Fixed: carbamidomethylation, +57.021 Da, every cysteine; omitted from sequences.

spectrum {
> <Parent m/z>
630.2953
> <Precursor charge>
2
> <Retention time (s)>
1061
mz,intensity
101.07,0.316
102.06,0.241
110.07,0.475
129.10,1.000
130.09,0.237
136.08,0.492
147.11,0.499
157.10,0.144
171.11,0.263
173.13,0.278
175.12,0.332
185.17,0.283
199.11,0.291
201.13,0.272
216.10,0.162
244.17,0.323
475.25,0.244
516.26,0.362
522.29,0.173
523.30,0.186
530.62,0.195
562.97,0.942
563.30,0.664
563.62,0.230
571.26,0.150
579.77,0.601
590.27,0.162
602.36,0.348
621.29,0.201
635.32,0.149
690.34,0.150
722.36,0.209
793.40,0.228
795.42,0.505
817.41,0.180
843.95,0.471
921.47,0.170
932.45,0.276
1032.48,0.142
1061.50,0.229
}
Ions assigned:
* 175.12 = y(1) +R
* 475.25 = y(3) +HY
* 590.27 = y(4) +D
* 817.41 = y(6) +NL
* 932.45 = y(7) +D
* 579.77 = y(9)^2 +PE
* 199.11 = b(2) +TP
* 571.26 = y(9)-17^2
* 171.11 = a(2)
* 621.29 = precursor-18^2
* 102.06 = Imm-E
* 110.07 = Imm-H
* 136.08 = Imm-Y
First choice: TPEDNLDHYR (firm)
Modified residues: none | Calculated mass: 1258.5578 Da | Error: +14.5 ppm | Explained intensity: 31% | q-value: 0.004 | Protein match: Dipeptidyl peptidase 4 (DPP4, P27487) | Location: 675-684 | Organism: Homo sapiens

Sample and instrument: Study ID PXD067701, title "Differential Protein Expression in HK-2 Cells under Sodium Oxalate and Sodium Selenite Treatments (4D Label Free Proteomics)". The material is from Homo sapiens. Sample details: strain: HK-2; material: cells; treatment: sodium oxalate. Proteins were proteolysed with trypsin. Mass spectrometer Q Exactive, fragmentation HCD.